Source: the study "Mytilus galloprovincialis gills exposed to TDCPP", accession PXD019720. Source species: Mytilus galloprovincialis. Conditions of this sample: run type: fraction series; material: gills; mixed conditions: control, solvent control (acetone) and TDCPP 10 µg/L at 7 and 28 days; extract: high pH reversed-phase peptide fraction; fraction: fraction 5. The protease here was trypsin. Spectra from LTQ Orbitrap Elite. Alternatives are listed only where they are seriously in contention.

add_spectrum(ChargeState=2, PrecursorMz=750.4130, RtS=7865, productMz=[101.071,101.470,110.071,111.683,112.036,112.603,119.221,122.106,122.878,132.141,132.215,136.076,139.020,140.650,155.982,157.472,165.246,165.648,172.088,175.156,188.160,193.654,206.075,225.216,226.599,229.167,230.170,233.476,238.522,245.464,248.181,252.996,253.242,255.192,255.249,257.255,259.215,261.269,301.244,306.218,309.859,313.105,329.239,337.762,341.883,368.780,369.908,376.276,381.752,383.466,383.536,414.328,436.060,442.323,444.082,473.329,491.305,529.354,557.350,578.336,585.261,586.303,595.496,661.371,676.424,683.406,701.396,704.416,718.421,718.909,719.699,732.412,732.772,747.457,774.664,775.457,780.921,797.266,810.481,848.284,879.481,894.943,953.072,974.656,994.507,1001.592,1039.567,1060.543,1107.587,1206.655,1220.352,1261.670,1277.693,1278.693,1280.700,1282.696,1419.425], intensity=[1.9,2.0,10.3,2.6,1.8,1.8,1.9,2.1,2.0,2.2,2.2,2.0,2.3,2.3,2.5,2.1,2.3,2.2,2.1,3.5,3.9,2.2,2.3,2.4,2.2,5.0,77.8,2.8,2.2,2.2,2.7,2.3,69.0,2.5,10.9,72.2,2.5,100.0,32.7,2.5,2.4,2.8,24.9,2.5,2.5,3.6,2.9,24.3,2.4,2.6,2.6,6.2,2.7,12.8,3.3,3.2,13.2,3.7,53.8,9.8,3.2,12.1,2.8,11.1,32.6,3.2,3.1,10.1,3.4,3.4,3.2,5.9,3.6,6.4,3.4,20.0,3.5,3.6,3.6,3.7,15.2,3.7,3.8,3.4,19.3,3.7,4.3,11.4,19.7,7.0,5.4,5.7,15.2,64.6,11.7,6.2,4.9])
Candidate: (+229.16)-VLDFAM(+15.99)SDK(+229.16), secure
Modified residues: a TMT 6/10/11-plex tag on the N-terminus, oxidation on M6 and a TMT 6/10/11-plex tag on K9
Formula: C61[13C]8H112N12[15N]2O20S
Theoretical neutral mass: 1498.8107 Da
Precursor error: +0.5 ppm
Cleavages seen: 8 of 8
Organism: Mytilus galloprovincialis
Neutral mass: 1498.811 Da
Stretches of unproven order: none
Fragment matches: 376.276 -> y1, 491.305 -> y2, 578.336 -> y3, 586.303 -> y8++, 329.239 -> b1, 442.323 -> b2, 557.350 -> b3, 704.416 -> b4, 775.457 -> b5, 661.371 -> y4-CH4SO, 732.412 -> y5-CH4SO, 879.481 -> y6-CH4SO, 994.507 -> y7-CH4SO, 1107.587 -> y8-CH4SO, 301.244 -> a1, 414.328 -> a2, 529.354 -> a3, 676.424 -> a4, 747.457 -> a5, 230.170 -> whole tag